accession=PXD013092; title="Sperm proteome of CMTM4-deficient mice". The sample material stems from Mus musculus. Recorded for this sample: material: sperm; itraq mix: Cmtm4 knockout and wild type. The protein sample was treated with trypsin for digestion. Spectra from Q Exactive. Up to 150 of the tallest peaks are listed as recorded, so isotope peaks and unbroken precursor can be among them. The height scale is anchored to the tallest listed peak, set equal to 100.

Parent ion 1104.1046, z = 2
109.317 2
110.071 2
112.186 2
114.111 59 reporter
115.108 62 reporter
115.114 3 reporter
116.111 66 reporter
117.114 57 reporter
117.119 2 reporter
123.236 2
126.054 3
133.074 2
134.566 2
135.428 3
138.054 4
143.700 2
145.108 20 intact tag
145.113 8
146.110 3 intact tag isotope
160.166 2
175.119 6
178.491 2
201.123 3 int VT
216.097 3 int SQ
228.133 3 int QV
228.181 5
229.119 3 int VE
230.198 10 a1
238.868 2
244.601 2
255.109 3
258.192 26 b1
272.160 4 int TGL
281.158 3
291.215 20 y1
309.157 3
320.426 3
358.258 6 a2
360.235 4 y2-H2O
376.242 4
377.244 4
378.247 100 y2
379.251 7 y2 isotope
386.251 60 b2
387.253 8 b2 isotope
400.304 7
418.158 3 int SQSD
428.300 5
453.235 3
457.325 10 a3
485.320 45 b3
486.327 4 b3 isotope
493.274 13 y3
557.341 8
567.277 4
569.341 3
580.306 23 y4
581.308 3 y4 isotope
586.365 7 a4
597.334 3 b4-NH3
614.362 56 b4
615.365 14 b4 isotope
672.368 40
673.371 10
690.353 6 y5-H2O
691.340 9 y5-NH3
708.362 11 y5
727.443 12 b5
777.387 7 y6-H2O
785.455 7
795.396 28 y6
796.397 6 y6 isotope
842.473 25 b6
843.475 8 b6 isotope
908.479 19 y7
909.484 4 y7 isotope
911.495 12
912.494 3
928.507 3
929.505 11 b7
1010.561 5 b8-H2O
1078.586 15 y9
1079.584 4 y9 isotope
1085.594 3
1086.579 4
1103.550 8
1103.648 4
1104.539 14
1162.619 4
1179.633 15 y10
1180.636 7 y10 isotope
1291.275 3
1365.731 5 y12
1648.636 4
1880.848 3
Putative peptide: (itraq4)-LQVELDSVTGLLSQSDSK(itraq4)
Chance of being right: 99%
Alternative assignments: none
PTMs: an iTRAQ 4-plex tag on the N-terminus and an iTRAQ 4-plex tag on K18
Chemical formula: C89[13C]6H163N23[15N]2O34
Theoretical neutral mass: 2206.1936 Da
Share of listed intensity explained: 80%
Bond coverage: 16 of 17
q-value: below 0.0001
From protein: Myosin-9 (Myh9, Q8VDD5)
Position in protein: 1278-1295
Organism: Mus musculus